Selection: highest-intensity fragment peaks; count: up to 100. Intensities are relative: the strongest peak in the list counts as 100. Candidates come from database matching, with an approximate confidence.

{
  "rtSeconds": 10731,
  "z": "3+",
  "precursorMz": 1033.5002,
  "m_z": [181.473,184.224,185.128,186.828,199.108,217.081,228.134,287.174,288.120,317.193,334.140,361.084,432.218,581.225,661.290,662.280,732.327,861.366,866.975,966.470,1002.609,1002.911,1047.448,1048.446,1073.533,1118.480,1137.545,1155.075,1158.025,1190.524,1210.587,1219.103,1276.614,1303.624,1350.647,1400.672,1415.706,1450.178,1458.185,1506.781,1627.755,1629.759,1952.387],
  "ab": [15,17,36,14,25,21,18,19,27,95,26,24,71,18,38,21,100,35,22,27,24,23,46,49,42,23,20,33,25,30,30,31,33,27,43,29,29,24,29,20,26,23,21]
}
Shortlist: {"IADTFDQYTLFRPDLLAAWEAGGDDAAR": "strong, 90%"}
Mods: none
Molecular formula: C139H204N36O45
Theoretical neutral mass: 3097.4781 Da
Mass error: +0.2 ppm
Intensity explained: 49%
Cleavages seen: 11 of 27
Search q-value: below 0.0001
Protein's organism: Chlorobaculum tepidum
Neutral mass: 3097.479 Da
Order taken from the database: I1-A2, D3-R12, P13-D14, L15-A17, A26-R28
Interpreted peaks:
  732.327 y8
  317.193 y3
  432.218 y4
  1048.446 y10 M+1
  1047.448 y10
  661.290 y7
  185.128 b2
  861.366 y9
  1276.614 b23²⁺
  1210.587 b21-H2O²⁺
  1415.706 y14
  288.120 ADT internal
  1627.755 y16
  1118.480 y11
  217.081 DT internal

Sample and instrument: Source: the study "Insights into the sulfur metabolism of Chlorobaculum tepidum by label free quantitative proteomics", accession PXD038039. The analysed material came from Chlorobaculum tepidum TLS. The sample: material: whole cell lysate; time: 20 hours post incubation. Peptides were produced with trypsin as the protease. Fragment ions were generated by HCD.